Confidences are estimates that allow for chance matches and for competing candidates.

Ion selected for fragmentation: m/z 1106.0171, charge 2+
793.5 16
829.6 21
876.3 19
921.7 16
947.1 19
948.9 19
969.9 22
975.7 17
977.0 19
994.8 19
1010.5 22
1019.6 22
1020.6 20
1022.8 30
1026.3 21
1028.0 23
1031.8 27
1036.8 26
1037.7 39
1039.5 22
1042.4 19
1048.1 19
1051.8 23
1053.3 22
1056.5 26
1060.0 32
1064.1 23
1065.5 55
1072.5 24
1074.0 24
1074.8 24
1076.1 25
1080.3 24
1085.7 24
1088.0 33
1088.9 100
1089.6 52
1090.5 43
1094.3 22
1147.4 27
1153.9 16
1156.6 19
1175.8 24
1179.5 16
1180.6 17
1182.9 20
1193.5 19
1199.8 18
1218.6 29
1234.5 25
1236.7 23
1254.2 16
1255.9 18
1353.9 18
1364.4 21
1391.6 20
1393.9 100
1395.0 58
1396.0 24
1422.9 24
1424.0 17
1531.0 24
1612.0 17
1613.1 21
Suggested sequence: none found
Precursor neutral mass: 2210.020 Da

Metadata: Sample from Selaginella moellendorffii. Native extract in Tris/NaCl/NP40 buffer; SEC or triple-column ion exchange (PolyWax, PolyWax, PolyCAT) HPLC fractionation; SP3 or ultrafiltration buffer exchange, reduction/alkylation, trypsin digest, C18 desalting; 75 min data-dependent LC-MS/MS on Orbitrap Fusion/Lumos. The proteins had been digested by trypsin. Measurements were performed with Orbitrap Fusion Lumos as the instrument. Fragments were measured at unit resolution, so match them within 0.5 m/z.